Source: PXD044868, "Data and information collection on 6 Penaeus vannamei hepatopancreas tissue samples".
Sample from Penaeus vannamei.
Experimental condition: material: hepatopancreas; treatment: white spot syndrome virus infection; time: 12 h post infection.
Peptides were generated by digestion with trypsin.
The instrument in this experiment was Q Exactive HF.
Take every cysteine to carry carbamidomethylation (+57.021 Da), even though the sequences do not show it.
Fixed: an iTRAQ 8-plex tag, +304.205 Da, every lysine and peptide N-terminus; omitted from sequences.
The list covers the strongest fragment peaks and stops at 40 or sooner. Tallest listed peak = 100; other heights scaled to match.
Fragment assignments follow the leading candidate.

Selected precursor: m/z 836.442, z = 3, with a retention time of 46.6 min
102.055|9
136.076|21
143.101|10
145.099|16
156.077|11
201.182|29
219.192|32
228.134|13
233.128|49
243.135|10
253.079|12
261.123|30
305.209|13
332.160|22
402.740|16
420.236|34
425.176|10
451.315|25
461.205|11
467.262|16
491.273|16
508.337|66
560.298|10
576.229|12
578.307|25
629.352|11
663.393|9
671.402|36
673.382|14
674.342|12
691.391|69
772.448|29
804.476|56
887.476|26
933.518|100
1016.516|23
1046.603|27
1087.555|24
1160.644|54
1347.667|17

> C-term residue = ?
Lysine [K].

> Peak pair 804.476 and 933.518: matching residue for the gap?
Gap: 129.042 | Match: glutamate (E) | Residue mass: 129.043

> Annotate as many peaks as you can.
451.315 y1
508.337 y2
671.402 y3
772.448 y4
887.476 y5
1016.516 y6
1087.555 y7
1347.667 y9
674.342 y9(2+)
420.236 b1
491.273 b2
578.307 b3
691.391 b4
804.476 b5
933.518 b6
1046.603 b7
1160.644 b8
560.298 b3-H2O
673.382 b4-H2O
663.393 a4
228.134 internal IN
233.128 internal PY-CO
243.135 internal IE
261.123 internal PY
332.160 internal PYA
461.205 internal PYAE
576.229 internal PYAED
102.055 immonium E
136.076 immonium Y

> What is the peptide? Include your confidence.
DASLIEINPYAEDTYGK (confidence 99%)

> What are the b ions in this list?
b1, b2, b3, b4, b5, b6, b7 and b8.